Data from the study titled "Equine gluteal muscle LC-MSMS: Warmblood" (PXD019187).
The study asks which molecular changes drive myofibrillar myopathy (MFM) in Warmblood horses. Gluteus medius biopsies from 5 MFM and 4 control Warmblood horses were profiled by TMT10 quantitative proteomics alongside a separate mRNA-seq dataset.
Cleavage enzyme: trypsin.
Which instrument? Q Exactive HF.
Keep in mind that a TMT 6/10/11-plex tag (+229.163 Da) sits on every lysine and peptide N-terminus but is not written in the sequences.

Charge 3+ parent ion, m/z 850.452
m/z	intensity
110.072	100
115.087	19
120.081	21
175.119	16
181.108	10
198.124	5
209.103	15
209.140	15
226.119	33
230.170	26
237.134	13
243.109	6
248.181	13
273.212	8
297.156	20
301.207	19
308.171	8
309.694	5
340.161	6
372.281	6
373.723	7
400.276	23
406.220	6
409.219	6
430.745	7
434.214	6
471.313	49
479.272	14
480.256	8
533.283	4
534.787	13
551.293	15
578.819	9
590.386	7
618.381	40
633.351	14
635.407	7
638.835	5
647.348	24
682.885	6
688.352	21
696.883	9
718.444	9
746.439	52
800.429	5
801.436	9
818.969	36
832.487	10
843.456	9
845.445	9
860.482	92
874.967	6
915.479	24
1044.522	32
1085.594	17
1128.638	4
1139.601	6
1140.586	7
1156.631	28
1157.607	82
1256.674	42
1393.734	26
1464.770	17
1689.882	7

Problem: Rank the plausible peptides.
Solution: AVAFQNPQAHVIENLHAAAYR
Confidence: near certain, 99%

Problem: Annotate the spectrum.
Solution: 110.07 imm. H, 120.08 imm. F, 175.12 y1, 181.11 int AH-28, 198.12 int PQ-28, 209.10 int AH, 209.14 int HV-28, 226.12 int PQ, 230.17 tag ion, 237.13 int HV, 243.11 int QN, 273.21 a1, 297.16 int PQA, 301.21 b1, 308.17 int AHV, 340.16 int QNP, 372.28 a2, 400.28 b2, 409.22 y3, 434.21 int PQAH, 471.31 b3, 480.26 y4, 533.28 int PQAHV, 551.29 y5, 590.39 a4, 618.38 b4, 638.84 b10-17(2+), 647.35 b10(2+), 688.35 y6, 696.88 b11(2+), 718.44 a5, 746.44 b5, 801.44 y7, 832.49 a6, 843.46 b6-17, 845.45 y15(2+), 860.48 b6, 874.97 b14(2+), 915.48 y8, 1044.52 y9, 1085.59 b8, 1128.64 a9, 1139.60 b9-17, 1140.59 y10-17, 1156.63 b9, 1157.61 y10, 1256.67 y11, 1393.73 y12, 1464.77 y13, 1689.88 y15

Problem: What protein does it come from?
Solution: Ubiquinol-cytochrome c reductase core protein 2 (UQCRC2, A0A3Q2HD59), residues 163 to 183; the same sequence is also encoded elsewhere (other genes: 1).

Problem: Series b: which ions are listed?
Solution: b1, b2, b3, b4, b5, b6, b8, b9, b10, b11 and b14.